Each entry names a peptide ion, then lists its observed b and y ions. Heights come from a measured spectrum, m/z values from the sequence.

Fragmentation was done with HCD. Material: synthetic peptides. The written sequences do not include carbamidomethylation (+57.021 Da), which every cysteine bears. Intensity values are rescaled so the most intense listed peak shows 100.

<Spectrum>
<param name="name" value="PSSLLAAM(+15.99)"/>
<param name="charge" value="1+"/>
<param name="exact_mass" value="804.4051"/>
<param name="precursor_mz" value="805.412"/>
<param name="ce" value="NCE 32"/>
<moz>166.053 185.092 237.090 272.124 308.127 385.208 421.212 498.292 534.296 569.329 621.328 640.366</moz>
<I>29 18 40 50 19 100 18 58 5 53 2 20</I>
<ann>"y1" "b2" "y2" "b3" "y3" "b4" "y4" "b5" "y5" "b6" "y6" "b7"</ann>
</Spectrum>

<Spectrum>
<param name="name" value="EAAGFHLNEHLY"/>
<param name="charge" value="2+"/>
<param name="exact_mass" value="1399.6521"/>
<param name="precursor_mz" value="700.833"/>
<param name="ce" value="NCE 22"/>
<moz>182.081 295.165 553.754 565.275 600.793 610.296 636.312 925.453 969.442 1106.501</moz>
<I>17 17 67 17 17 100 17 17 8 17</I>
<ann>"y1" "y2" "b10^2" "y9^2" "y10^2" "b11^2" "y11^2" "y7" "b9" "b10"</ann>
</Spectrum>

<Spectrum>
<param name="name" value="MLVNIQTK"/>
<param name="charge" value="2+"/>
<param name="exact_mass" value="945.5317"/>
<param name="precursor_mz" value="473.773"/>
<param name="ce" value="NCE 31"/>
<moz>147.113 245.132 248.160 344.200 376.219 458.243 489.303 603.346 702.414 815.499</moz>
<I>5 45 13 3 18 2 15 48 100 30</I>
<ann>"y1" "b2" "y2" "b3" "y3" "b4" "y4" "y5" "y6" "y7"</ann>
</Spectrum>

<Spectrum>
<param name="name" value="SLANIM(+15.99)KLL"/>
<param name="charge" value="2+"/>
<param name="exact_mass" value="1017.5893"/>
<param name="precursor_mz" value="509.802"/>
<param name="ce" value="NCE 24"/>
<moz>132.102 201.123 245.186 272.160 373.281 374.225 386.203 387.713 409.744 444.255 466.286 499.287 520.316 633.400 646.323 747.443 774.418 818.480 887.502</moz>
<I>30 76 10 21 11 2 12 26 30 28 5 11 29 19 9 41 40 100 39</I>
<ann>"y1" "b2" "y2" "b3" "y3" "y6^2" "b4" "b7^2" "y7^2" "b8^2" "y8^2" "b5" "y4" "y5" "b6" "y6" "b7" "y7" "b8"</ann>
</Spectrum>

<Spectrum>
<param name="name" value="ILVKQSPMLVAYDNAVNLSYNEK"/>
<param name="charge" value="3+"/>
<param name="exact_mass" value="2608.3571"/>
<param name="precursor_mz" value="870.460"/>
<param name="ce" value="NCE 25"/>
<moz>147.113 227.175 276.155 326.244 390.198 449.265 505.807 553.262 555.341 582.397 590.860 640.294 669.429 715.333 729.905 753.378 786.926 822.445 867.421 871.979 897.523 966.489 985.543 1010.607 1037.526 1109.675 1151.569 1180.712 1232.133 1266.596 1429.659 1500.697 1599.765</moz>
<I>8 25 8 8 31 8 69 31 61 8 53 78 14 8 14 28 8 67 100 14 39 75 14 64 31 42 28 31 8 47 50 33 8</I>
<ann>"y1" "b2" "y2" "b3" "y3" "b8^2" "b9^2" "y4" "b10^2" "b5" "b11^2" "y5" "b6" "y12^2" "b13^2" "y6" "b14^2" "b15^2" "y7" "b16^2" "b8" "y8" "b18^2" "b9" "y9" "b10" "y10" "b11" "b22^2" "y11" "y12" "y13" "y14"</ann>
</Spectrum>

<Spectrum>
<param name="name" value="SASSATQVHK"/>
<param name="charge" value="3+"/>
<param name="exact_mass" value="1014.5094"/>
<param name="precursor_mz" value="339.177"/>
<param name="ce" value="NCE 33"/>
<moz>147.113 159.076 246.108 284.172 306.677 342.195 383.240 385.711 511.299 612.346 683.383 770.416</moz>
<I>49 75 5 100 10 6 30 6 17 55 34 15</I>
<ann>"y1" "b2" "b3" "y2" "y5^2" "y6^2" "y3" "y7^2" "y4" "y5" "y6" "y7"</ann>
</Spectrum>

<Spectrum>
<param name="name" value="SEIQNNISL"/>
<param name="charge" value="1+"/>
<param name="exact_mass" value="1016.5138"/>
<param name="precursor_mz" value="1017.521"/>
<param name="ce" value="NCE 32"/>
<moz>217.082 219.134 330.166 458.225 572.267 686.310 799.394</moz>
<I>94 9 59 30 48 100 74</I>
<ann>"b2" "y2" "b3" "b4" "b5" "b6" "b7"</ann>
</Spectrum>

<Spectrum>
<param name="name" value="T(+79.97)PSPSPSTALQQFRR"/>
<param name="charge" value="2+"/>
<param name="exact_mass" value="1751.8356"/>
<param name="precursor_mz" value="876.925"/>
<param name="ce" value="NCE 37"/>
<moz>175.119 331.220 602.333 606.347 645.849 694.376 737.892 786.418 918.527 1203.659 1290.691 1387.744</moz>
<I>32 3 18 4 6 62 29 100 3 7 4 11</I>
<ann>"y1" "y2" "y10^2" "y4" "y11^2" "y12^2" "y13^2" "y14^2" "y7" "y10" "y11" "y12"</ann>
</Spectrum>

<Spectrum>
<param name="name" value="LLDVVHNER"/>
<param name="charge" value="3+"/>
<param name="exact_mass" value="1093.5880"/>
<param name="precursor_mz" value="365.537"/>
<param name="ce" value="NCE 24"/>
<moz>175.119 227.175 278.135 304.162 327.670 342.202 377.204 418.204 434.717 491.259 555.263 654.332 753.400 868.427</moz>
<I>6 8 34 3 44 2 24 23 100 71 66 41 9 6</I>
<ann>"y1" "b2" "y4^2" "y2" "y5^2" "b3" "y6^2" "y3" "y7^2" "y8^2" "y4" "y5" "y6" "y7"</ann>
</Spectrum>

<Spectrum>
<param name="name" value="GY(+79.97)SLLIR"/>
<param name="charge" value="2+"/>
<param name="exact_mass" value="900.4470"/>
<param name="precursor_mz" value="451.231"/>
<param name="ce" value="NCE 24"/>
<moz>175.119 288.203 301.058 388.090 401.287 422.720 501.174 514.371 601.403 614.259 727.343</moz>
<I>35 45 58 38 58 2 16 26 100 14 4</I>
<ann>"y1" "y2" "b2" "b3" "y3" "y6^2" "b4" "y4" "y5" "b5" "b6"</ann>
</Spectrum>

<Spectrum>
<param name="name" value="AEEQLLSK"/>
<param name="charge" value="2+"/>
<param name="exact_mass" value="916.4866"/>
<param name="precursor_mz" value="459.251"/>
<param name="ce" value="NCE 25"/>
<moz>147.113 201.087 234.145 330.130 347.229 359.211 423.732 458.188 460.313 571.272 588.372 684.356 717.414 846.457</moz>
<I>6 65 31 5 18 2 5 3 14 3 17 3 100 11</I>
<ann>"y1" "b2" "y2" "b3" "y3" "y6^2" "y7^2" "b4" "y4" "b5" "y5" "b6" "y6" "y7"</ann>
</Spectrum>

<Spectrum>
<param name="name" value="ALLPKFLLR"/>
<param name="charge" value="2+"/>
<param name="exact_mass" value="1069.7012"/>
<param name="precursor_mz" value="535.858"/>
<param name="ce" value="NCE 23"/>
<moz>175.119 185.128 298.213 338.729 387.255 401.287 443.797 500.339 548.355 676.450 773.503 886.587 896.597</moz>
<I>4 31 23 2 70 2 49 4 7 4 100 9 1</I>
<ann>"y1" "b2" "b3" "y5^2" "y6^2" "y3" "y7^2" "y8^2" "y4" "y5" "y6" "y7" "b8"</ann>
</Spectrum>

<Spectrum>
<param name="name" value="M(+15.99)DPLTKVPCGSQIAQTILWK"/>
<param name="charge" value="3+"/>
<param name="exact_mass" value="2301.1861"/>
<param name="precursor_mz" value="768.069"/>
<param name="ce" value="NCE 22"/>
<moz>147.113 263.070 333.192 446.276 665.810 722.352 751.395 757.871 788.466 801.417 859.504 972.588 1020.569</moz>
<I>33 67 17 17 33 50 50 17 17 33 67 17 100</I>
<ann>"y1" "b2" "y2" "y3" "b12^2" "b13^2" "y13^2" "b14^2" "y6" "b7" "y7" "y8" "y18^2"</ann>
</Spectrum>

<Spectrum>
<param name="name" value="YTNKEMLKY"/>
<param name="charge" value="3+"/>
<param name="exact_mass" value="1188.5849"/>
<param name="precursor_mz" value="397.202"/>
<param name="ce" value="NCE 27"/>
<moz>182.081 265.118 277.654 310.176 318.653 406.223 423.260 463.244 504.763 507.256 513.768 554.301 636.299 683.343 767.339 811.438 925.481</moz>
<I>37 9 2 40 3 12 15 40 18 2 100 15 6 18 2 15 2</I>
<ann>"y1" "b2" "y4^2" "y2" "b5^2" "y6^2" "y3" "y7^2" "b8^2" "b4" "y8^2" "y4" "b5" "y5" "b6" "y6" "y7"</ann>
</Spectrum>